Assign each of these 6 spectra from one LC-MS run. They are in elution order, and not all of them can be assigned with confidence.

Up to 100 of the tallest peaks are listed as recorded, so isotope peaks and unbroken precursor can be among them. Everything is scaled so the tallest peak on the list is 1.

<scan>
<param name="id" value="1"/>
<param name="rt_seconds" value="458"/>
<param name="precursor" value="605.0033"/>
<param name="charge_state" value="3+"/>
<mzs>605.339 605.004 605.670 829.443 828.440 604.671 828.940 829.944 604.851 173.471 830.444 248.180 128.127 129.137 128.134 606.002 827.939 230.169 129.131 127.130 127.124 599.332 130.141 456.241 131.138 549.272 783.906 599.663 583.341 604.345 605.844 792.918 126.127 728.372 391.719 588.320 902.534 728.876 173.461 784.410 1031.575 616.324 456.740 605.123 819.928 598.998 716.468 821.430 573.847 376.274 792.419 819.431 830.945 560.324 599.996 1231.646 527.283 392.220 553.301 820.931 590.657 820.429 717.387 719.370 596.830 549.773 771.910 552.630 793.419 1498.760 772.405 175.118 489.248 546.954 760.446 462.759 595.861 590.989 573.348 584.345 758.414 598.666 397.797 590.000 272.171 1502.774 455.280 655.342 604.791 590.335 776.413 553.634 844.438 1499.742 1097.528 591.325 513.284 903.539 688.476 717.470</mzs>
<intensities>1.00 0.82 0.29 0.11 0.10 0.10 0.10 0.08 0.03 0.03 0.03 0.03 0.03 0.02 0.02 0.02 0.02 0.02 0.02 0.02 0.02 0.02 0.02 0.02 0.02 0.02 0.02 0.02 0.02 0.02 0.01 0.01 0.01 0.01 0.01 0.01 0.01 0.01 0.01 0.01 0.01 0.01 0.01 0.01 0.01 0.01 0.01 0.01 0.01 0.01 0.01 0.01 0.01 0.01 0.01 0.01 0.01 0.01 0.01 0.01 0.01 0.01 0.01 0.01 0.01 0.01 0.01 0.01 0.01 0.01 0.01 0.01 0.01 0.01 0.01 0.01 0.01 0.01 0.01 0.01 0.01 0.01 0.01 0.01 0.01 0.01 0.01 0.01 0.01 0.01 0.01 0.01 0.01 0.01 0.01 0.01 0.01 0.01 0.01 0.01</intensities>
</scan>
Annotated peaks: precursor^3+ M+1 (605.339), precursor^3+ (605.004), precursor^3+ M+2 (605.670), tag reporter (128.127), tag reporter (129.137), tag reporter (128.134), precursor^3+ M+3 (606.002), whole tag (230.169), tag reporter (129.131), tag reporter (127.130), tag reporter (127.124), precursor-NH3^3+ (599.332), tag reporter (130.141), y5^2+ (456.241), tag reporter (131.138), y7^2+ (549.272), precursor-NH3^3+ M+1 (599.663), tag reporter (126.127), b4 (902.534), y5^2+ M+1 (456.740), precursor-H2O^3+ (598.998), b2 (716.468), y1 (376.274), precursor-NH3^3+ M+2 (599.996), b5^2+ (527.283), b8^2+ (719.370), y7^2+ M+1 (549.773), y4 (760.446), b7^2+ (655.342), y7 (1097.528), b4 M+1 (903.539), a2 (688.476), b2 M+1 (717.470)
Top candidate: [TMT6plex]-K[TMT6plex]EGEEQQQK[TMT6plex], carrying a sodium ion in place of a proton (+21.982 Da) at an undetermined site
Conf.: outside chance, 35%

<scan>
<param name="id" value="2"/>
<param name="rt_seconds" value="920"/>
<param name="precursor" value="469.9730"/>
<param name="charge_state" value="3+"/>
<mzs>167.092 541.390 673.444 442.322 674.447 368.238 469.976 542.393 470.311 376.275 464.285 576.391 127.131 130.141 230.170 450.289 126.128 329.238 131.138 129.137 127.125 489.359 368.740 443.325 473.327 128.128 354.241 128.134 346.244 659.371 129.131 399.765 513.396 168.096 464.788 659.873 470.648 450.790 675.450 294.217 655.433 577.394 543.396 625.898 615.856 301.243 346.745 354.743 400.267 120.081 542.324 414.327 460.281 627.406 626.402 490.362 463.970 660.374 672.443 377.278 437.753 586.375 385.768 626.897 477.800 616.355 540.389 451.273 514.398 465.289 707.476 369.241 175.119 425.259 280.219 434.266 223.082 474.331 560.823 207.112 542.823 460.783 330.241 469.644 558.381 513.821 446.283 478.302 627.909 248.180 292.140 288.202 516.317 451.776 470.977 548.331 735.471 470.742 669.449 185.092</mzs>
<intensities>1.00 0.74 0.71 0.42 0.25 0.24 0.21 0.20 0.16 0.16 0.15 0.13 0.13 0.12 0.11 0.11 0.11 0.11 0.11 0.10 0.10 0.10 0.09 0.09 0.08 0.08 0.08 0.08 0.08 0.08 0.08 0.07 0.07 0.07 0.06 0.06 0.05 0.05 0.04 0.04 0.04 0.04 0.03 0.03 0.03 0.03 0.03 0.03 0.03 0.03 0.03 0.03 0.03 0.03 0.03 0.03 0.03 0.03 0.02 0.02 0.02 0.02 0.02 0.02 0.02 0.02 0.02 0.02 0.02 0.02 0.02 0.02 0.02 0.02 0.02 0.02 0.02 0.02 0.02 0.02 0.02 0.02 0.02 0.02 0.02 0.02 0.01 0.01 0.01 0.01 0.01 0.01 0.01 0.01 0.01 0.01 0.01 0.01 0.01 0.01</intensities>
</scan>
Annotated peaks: b3 (541.390), y4 (673.444), b2 (442.322), y4 M+1 (674.447), b4^2+ (368.238), precursor^3+ (469.976), b3 M+1 (542.393), precursor^3+ M+1 (470.311), y1 (376.275), y3 (576.391), tag reporter (127.131), tag reporter (130.141), whole tag (230.170), tag reporter (126.128), b1 (329.238), tag reporter (131.138), tag reporter (129.137), tag reporter (127.125), y2 (489.359), b4^2+ M+1 (368.740), b2 M+1 (443.325), tag reporter (128.128), tag reporter (128.134), tag reporter (129.131), a3 (513.396), precursor^3+ M+2 (470.648), y4 M+2 (675.450), y4-H2O (655.433), y3 M+1 (577.394), b3 M+2 (543.396), a1 (301.243), a2 (414.327), b6^2+ (460.281), y2 M+1 (490.362), precursor-H2O^3+ (463.970), y1 M+1 (377.278), b6-H2O^2+ (451.273), a3 M+1 (514.398), a4 (707.476), b4^2+ M+2 (369.241), y5-H2O^2+ (425.259), y5^2+ (434.266), b6^2+ M+1 (460.783), b1 M+1 (330.241), y3-H2O (558.381), H[Carbamidomethyl]P internal (292.140), b6-H2O^2+ M+1 (451.776), b4 (735.471), PS internal (185.092)
Top candidate: [TMT6plex]-VIVH[Carbamidomethyl]PSIK[TMT6plex]
Conf.: probable, 90%

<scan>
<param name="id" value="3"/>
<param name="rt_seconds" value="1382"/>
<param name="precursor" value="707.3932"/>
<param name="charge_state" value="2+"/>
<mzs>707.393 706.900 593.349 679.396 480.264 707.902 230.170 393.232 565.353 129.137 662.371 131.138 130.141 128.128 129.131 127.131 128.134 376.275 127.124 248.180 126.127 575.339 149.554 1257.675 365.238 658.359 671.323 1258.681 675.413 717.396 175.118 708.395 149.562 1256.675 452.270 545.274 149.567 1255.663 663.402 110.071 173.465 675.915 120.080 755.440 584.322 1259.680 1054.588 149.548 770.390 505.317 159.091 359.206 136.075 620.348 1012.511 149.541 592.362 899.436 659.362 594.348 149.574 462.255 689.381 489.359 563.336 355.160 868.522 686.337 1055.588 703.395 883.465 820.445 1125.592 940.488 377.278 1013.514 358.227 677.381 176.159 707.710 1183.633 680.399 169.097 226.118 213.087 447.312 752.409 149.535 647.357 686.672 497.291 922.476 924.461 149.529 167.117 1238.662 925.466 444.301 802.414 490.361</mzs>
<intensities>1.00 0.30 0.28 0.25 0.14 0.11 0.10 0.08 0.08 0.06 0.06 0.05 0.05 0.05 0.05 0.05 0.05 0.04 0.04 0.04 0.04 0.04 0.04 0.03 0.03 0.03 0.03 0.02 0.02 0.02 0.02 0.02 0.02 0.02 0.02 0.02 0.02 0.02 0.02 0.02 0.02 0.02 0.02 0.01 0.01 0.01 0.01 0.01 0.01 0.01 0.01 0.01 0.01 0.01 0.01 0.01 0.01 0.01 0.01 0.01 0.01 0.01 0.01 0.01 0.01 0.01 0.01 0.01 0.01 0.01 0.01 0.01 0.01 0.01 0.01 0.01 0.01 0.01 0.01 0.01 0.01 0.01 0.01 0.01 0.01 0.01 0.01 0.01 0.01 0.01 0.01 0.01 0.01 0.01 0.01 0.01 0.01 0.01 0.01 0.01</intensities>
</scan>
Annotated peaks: precursor^2+ (706.900), whole tag (230.170), tag reporter (129.137), tag reporter (131.138), tag reporter (130.141), tag reporter (128.128), tag reporter (129.131), tag reporter (127.131), tag reporter (128.134), tag reporter (127.124), tag reporter (126.127), b4 (658.359), y1 (175.118), b3 (545.274), y6 (755.440), y9 (1054.588), b7 (1012.511), b4 M+1 (659.362), y7 (868.522), y9 M+1 (1055.588), b6 (883.465), b8 (1125.592), b7 M+1 (1013.514)
Top candidate: [TMT6plex]-EGEIPQELLR at M+1
Conf.: favoured, 65%

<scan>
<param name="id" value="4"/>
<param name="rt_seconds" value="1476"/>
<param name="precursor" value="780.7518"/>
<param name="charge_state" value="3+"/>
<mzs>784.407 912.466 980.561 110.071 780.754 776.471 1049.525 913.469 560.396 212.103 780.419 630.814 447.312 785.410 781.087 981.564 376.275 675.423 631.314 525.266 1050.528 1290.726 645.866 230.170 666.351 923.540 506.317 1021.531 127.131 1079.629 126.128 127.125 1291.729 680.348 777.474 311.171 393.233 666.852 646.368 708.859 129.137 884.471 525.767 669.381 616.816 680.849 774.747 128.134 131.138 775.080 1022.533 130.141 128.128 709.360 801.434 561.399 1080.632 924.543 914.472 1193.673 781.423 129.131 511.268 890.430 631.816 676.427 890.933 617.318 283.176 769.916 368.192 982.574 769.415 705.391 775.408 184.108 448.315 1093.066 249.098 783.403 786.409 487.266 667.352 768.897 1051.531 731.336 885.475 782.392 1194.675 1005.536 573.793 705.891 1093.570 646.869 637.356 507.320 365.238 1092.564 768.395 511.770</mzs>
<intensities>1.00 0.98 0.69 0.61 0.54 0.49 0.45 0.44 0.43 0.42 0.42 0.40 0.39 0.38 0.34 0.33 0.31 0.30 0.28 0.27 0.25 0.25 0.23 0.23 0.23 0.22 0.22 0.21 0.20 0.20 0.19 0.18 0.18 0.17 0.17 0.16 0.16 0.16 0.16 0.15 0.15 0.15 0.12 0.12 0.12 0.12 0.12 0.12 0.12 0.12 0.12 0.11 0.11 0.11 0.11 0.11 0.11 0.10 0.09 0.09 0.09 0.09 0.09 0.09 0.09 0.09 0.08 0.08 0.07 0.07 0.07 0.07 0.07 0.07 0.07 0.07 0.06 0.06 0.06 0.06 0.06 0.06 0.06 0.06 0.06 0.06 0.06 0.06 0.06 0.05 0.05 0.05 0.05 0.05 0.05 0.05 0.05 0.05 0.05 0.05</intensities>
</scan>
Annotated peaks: b4 (784.407), b5 (912.466), y7 (980.561), immonium H (110.071), precursor^3+ M+1 (780.754), y5 (776.471), b6 (1049.525), b5 M+1 (913.469), y3 (560.396), PN internal (212.103), precursor^3+ (780.419), b8^2+ (630.814), y2 (447.312), b4 M+1 (785.410), precursor^3+ M+2 (781.087), y7 M+1 (981.564), y1 (376.275), y4 (675.423), b8^2+ M+1 (631.314), b6^2+ (525.266), b6 M+1 (1050.528), y10 (1290.726), y10^2+ (645.866), whole tag (230.170), y6 (923.540), b2 (506.317), a6 (1021.531), tag reporter (127.131), y8 (1079.629), tag reporter (126.128), tag reporter (127.125), y10 M+1 (1291.729), b9^2+ (680.348), y5 M+1 (777.474), PNV internal (311.171), b1 (393.233), y10^2+ M+1 (646.368), b10^2+ (708.859), tag reporter (129.137), a5 (884.471), b6^2+ M+1 (525.767), b3 (669.381), b9^2+ M+1 (680.849), precursor-NH3^3+ (774.747), tag reporter (128.134), tag reporter (131.138), precursor-NH3^3+ M+1 (775.080), a6 M+1 (1022.533), tag reporter (130.141), tag reporter (128.128), b10^2+ M+1 (709.360), y3 M+1 (561.399), y8 M+1 (1080.632), y6 M+1 (924.543), b5 M+2 (914.472), y9 (1193.673), precursor^3+ M+3 (781.423), tag reporter (129.131), b13^2+ (890.430), b8^2+ M+2 (631.816), y4 M+1 (676.427), b13^2+ M+1 (890.933), y12-NH3^2+ (769.916), PNVG internal (368.192), y7 M+2 (982.574), y12-H2O^2+ (769.415), y11-H2O^2+ (705.391), precursor-NH3^3+ M+2 (775.408), PN-CO internal (184.108), y2 M+1 (448.315), b4 M+2 (786.409), b6 M+2 (1051.531), a5 M+1 (885.475), b11^2+ (782.392), y9 M+1 (1194.675), b7^2+ (573.793), y11-H2O^2+ M+1 (705.891), y10^2+ M+2 (646.869), y10-NH3^2+ (637.356), b2 M+1 (507.320), a1 (365.238)
Top candidate: [TMT6plex]-YIYDQHPNVGFTDLAK[TMT6plex] at M+1
Conf.: secure, 99%

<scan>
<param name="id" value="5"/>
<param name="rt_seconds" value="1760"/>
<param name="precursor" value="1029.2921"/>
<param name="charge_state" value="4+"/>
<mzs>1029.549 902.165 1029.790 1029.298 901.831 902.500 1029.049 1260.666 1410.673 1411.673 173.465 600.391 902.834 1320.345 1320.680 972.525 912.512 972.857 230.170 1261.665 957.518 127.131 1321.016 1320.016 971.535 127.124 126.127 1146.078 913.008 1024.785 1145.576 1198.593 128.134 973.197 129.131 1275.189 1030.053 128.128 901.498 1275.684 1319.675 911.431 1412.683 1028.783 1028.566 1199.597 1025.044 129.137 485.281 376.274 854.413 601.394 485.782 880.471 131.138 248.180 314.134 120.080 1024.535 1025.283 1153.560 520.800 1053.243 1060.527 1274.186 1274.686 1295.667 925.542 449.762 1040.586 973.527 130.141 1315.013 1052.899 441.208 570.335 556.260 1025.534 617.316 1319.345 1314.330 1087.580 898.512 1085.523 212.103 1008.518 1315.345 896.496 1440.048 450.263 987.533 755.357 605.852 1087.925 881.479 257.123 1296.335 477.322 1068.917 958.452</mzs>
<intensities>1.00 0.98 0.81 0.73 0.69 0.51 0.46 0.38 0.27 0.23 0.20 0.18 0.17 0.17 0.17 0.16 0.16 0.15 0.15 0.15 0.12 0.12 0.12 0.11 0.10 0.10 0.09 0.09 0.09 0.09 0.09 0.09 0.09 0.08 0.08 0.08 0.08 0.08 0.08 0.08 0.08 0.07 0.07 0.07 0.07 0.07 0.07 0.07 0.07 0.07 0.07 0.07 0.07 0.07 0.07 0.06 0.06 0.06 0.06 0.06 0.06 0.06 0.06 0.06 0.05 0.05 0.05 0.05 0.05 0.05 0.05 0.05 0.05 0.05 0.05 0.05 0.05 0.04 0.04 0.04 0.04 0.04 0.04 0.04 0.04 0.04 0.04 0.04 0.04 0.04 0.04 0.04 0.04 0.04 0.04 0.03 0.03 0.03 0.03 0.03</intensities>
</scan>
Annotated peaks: precursor^4+ M+2 (1029.549), b18^3+ M+1 (902.165), precursor^4+ M+1 (1029.298), b18^3+ (901.831), b18^3+ M+2 (902.500), precursor^4+ (1029.049), y12 (1410.673), y12 M+1 (1411.673), b18^3+ M+3 (902.834), b20^3+ (972.525), b13^2+ (912.512), b20^3+ M+1 (972.857), whole tag (230.170), tag reporter (127.131), tag reporter (127.124), tag reporter (126.127), y17^2+ M+1 (1146.078), b13^2+ M+1 (913.008), precursor-NH3^4+ (1024.785), y17^2+ (1145.576), y10 (1198.593), tag reporter (128.134), b20^3+ M+2 (973.197), tag reporter (129.131), tag reporter (128.128), b7 (911.431), y12 M+2 (1412.683), y10 M+1 (1199.597), precursor-NH3^4+ M+1 (1025.044), tag reporter (129.137), b6 (854.413), PYK[TMT6plex]FD internal (880.471), tag reporter (131.138), immonium F (120.080), precursor-H2O^4+ (1024.535), b9 (1153.560), b20^3+ M+3 (973.527), tag reporter (130.141), b22^3+ (1052.899), y5 (617.316), y9 (1085.523), y21^3+ (987.533), PYK[TMT6plex]FD internal M+1 (881.479), AQG internal (257.123)
Top candidate: [TMT6plex]-SYATSDGIEISLK[TMT6plex]PYK[TMT6plex]FDPDIQPNEWAQGR at M+1
Conf.: probable, 90%

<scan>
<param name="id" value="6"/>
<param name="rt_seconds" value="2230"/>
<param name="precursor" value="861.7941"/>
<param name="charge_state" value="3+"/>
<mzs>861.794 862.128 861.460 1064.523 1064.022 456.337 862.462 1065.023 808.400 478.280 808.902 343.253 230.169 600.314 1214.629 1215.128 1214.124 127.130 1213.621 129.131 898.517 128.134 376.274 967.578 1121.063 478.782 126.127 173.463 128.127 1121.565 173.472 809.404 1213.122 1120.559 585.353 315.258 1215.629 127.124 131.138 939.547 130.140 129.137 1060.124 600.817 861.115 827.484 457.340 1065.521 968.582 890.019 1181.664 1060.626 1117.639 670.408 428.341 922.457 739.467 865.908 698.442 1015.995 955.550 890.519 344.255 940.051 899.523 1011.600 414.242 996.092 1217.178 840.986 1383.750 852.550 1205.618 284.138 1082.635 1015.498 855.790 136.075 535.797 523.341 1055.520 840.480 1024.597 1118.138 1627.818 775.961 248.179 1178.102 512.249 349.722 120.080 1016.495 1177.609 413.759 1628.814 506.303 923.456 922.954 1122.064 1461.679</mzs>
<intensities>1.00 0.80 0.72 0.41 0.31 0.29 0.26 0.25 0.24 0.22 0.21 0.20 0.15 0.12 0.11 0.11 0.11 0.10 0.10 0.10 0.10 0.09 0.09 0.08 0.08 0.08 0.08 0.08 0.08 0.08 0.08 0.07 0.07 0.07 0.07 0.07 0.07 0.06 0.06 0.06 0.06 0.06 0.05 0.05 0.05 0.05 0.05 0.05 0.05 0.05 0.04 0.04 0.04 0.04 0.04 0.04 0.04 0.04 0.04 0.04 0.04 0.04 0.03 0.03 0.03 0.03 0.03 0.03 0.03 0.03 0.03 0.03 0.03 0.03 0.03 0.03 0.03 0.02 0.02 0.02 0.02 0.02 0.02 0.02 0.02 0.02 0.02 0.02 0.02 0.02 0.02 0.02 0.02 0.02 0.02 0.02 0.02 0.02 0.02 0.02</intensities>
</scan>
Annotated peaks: precursor^3+ M+1 (861.794), precursor^3+ M+2 (862.128), precursor^3+ (861.460), y15^2+ M+1 (1064.523), y15^2+ (1064.022), b2 (456.337), precursor^3+ M+3 (862.462), y15^2+ M+2 (1065.023), y11^2+ (808.400), y5^2+ (478.280), y11^2+ M+1 (808.902), b1 (343.253), whole tag (230.169), y7^2+ (600.314), tag reporter (127.130), tag reporter (129.131), tag reporter (128.134), y1 (376.274), b6 (967.578), y16^2+ M+1 (1121.063), y5^2+ M+1 (478.782), tag reporter (126.127), tag reporter (128.127), y16^2+ M+2 (1121.565), y11^2+ M+2 (809.404), y16^2+ (1120.559), a1 (315.258), tag reporter (127.124), tag reporter (131.138), tag reporter (130.140), tag reporter (129.137), y7^2+ M+1 (600.817), b2 M+1 (457.340), y15^2+ M+3 (1065.521), b6 M+1 (968.582), y3 (670.408), a2 (428.341), y13^2+ (922.457), b4 (739.467), y12^2+ (865.908), y14^2+ M+1 (1015.995), y5 (955.550), b1 M+1 (344.255), b10 (1383.750), b5 (852.550), PW internal (284.138), y14^2+ (1015.498), precursor-NH3^3+ (855.790), y6^2+ (535.797), y2 (523.341), b7 (1024.597), b12 (1627.818), PWLD internal (512.249), immonium F (120.080), y14^2+ M+2 (1016.495), y4^2+ (413.759), b12 M+1 (1628.814), y13^2+ M+2 (923.456), y13^2+ M+1 (922.954), y16^2+ M+3 (1122.064)
Top candidate: [TMT6plex]-LLPWLDGMLDEDERFFK[TMT6plex] at M+1
Conf.: secure, 99%

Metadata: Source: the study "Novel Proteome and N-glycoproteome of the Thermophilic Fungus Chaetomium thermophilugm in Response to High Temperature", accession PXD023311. The sample originates from Thermochaetoides thermophila. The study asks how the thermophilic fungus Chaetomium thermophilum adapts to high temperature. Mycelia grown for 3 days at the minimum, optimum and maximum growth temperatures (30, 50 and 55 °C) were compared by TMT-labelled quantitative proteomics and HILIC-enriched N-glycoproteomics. Sample details: strain: CGMCC 3.17990; material: mycelium; medium: CCM medium; time: 3 days growth; temperature: 30, 50 and 55 °C mixed in one TMT set; fraction: 6. For digestion, trypsin was used. Instrument used: Q Exactive Plus. Fragmentation used: HCD.